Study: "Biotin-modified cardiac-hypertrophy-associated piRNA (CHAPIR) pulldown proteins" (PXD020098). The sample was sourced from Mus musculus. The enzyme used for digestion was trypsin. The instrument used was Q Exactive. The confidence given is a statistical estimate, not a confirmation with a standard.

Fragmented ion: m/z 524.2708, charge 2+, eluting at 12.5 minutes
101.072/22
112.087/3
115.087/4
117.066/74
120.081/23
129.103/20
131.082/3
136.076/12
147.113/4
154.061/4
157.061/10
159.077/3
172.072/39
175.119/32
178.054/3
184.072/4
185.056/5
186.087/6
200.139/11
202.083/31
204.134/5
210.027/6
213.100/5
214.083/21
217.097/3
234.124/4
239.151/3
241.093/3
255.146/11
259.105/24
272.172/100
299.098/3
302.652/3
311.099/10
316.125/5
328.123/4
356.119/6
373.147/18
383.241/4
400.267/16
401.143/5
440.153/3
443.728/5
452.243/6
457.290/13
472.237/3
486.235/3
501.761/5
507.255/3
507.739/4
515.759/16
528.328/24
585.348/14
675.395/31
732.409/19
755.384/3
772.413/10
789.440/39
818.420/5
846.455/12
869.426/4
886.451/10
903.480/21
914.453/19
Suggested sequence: no confident match